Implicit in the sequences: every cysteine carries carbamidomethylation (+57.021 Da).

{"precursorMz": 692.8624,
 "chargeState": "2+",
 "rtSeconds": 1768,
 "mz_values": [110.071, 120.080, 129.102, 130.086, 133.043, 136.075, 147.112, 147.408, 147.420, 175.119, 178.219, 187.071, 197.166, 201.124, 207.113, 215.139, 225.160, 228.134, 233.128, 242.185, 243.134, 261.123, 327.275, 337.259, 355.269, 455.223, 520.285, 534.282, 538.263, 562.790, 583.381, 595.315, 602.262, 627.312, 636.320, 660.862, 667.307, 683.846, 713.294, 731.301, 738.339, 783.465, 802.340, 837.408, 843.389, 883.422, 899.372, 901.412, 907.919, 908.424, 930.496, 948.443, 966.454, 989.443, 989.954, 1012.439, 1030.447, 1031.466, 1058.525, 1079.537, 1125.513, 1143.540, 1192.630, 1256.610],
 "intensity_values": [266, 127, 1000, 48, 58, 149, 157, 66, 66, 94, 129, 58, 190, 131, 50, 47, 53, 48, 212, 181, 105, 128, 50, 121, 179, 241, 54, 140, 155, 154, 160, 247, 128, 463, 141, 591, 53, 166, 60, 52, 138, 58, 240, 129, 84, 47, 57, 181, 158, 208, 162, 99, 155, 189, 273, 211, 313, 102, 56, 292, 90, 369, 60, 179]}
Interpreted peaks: y4 at 455.22 | y5 at 602.26 | y6 at 731.30 | y7 at 802.34 | y8 at 901.41 | y9 at 1030.45 | y10 at 1143.54 | y11 at 1256.61 | b2 at 242.19 | b3 at 355.27 | b5 at 583.38 | b7 at 783.47 | b8 at 930.50 | b9++ at 534.28 | b10++ at 562.79 | b11++ at 627.31 | y2-H2O at 243.13 | y5-CH4SO at 538.26 | y6-CH4SO at 667.31 | y6-H2O at 713.29 | y7-CH4SO at 738.34 | y8-CH4SO at 837.41 | y9-CH4SO at 966.45 | y9-H2O at 1012.44 | y10-CH4SO at 1079.54 | y10-H2O at 1125.51 | y11-CH4SO at 1192.63 | b2-NH3 at 225.16 | b3-H2O at 337.26 | a3 at 327.28 | parent-CH4SO++ at 660.86 | parent-H2O++ at 683.85 | GE internal at 187.07 | imm H at 110.07 | y9 isotope at 1031.47
Interpretation: KLIEVAEM[+15.9949]HGEL
Confidence in the match: high
PTMs: oxidation on M8
Molecular formula: C60H101N15O20S
Theoretical neutral mass: 1383.7068 Da
Precursor error: +2.5 ppm
Explained intensity: 58%
Bonds covered: 11 of 11
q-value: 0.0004
Termini: one end was not made by the enzyme
Order taken from the database: none

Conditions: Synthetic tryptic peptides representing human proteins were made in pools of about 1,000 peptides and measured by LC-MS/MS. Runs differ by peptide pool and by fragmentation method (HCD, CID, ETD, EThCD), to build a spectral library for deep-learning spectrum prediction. Sample conditions: run type: standard; material: synthetic tryptic peptide pool. Instrument used: Orbitrap Fusion ETD. Fragmentation used: HCD. The sample consists of synthetic peptides.